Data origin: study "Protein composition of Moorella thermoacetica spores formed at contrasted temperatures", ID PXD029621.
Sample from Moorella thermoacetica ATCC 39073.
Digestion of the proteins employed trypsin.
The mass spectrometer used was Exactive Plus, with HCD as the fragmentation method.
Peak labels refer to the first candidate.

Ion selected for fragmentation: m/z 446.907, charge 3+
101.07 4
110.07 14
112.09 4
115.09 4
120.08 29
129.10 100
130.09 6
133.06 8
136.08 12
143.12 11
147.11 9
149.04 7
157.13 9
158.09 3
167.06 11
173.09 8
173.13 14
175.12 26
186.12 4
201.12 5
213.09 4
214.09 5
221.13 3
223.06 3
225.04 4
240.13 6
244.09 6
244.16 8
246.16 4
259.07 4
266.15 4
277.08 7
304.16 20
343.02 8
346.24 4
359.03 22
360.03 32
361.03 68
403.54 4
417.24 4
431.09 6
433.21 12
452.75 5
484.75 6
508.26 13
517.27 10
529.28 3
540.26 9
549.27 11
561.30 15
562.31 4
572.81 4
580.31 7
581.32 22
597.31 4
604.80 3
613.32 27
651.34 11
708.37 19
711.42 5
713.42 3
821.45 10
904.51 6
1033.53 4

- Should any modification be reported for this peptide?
  Yes, as follows: oxidation on M4.

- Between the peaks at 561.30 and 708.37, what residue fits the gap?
  gap=147.07; residue=phenylalanine (F); residue mass=147.07

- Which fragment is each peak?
  - 175.12: y1 +R
- 304.16: y2 +E
- 433.21: y3 +E
- 561.30: y4 +K
- 708.37: y5 +F
- 821.45: y6 +I
- 484.75: y7²⁺ +M(ox)
- 549.27: y8²⁺ +E
- 613.32: y9²⁺ +K
- 158.09: y1-NH3
- 452.75: y7-CH4SO²⁺
- 1033.53: y8-CH4SO
- 517.27: y8-CH4SO²⁺
- 540.26: y8-H2O²⁺
- 581.32: y9-CH4SO²⁺
- 604.80: y9-NH3²⁺
- 112.09: R-NH3 immonium
- 120.08: F immonium

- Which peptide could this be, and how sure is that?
  IKEM(ox)IFKEER
Confidence: 0.99

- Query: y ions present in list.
  y1, y2, y3, y4, y5, y6, y7, y8 and y9.

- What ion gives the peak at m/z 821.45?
  For m/z 821.45, the assignment is y6: the last 6 residues (IFKEER), charge 1+.